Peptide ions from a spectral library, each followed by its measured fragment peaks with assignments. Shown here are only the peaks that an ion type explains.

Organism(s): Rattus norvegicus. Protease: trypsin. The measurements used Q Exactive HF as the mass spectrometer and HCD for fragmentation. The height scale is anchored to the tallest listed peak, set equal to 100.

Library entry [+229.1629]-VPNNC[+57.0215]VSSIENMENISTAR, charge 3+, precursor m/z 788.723
{104.0535, 6} [imm(M)], {133.0434, 27} [imm(C(cam))], {173.1290, 17} [int. SI-CO], {175.1192, 36} [y1]
{201.1232, 8} [int. SI], {226.0827, 7} [int. EN-H2O], {230.1707, 30} [tag ion], {243.1341, 10} [int. IE]
{244.0933, 13} [int. EN], {246.0921, 7} [int. NM], {246.1564, 15} [y2], {301.2442, 14} [a1]
{329.2391, 90} [b1], {347.2045, 26} [y3], {357.1786, 9} [int. IEN], {375.1338, 11} [int. ENM]
{434.2371, 77} [y4], {540.3356, 39} [b3], {547.3206, 18} [y5], {654.3792, 43} [b4]
{661.3651, 56} [y6], {772.3928, 8} [y7-H2O], {773.3859, 8} [y7-NH3], {786.4152, 12} [a5]
{790.4065, 80} [y7], {814.4104, 73} [b5], {885.4835, 13} [a6], {913.4787, 45} [b6]
{921.4482, 40} [y8], {1000.5076, 24} [b7], {1018.4675, 15} [y18²⁺], {1035.4904, 72} [y9]
{1069.5321, 47} [b8-H2O], {1087.5422, 34} [b8], {1146.5276, 13} [y10-H2O], {1147.5166, 24} [y10-NH3]
{1164.5333, 100} [y10], {1200.6278, 10} [b9], {1277.6141, 21} [y11], {1329.6724, 10} [b10]
{1364.6461, 20} [y12], {1433.6819, 6} [y13-H2O], {1434.6552, 16} [y13-NH3], {1451.6841, 57} [y13]
{1550.7573, 6} [y14]
Reliability: 0.99

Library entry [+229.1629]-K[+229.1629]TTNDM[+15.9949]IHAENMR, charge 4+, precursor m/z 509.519
{110.0718, 98} [imm(H)], {112.0871, 12} [imm(R-NH3)], {157.1082, 5} [y1-H2O], {158.0923, 15} [y1-NH3]
{175.1195, 85} [y1], {230.1703, 55} [tag ion], {379.1747, 47} [y6²⁺], {420.2044, 11} [y3]
{452.2857, 7} [b4²⁺], {472.5933, 6} [b8³⁺], {493.5185, 55} [precursor-CH4SO⁴⁺], {493.7682, 42} [precursor-CH4SO⁴⁺+i]
{505.2599, 8} [precursor-NH3⁴⁺], {549.2425, 25} [y4], {583.3192, 29} [b6²⁺], {620.2836, 100} [y5]
{639.8649, 11} [b7²⁺], {757.3419, 41} [y6]
Reliability: 0.99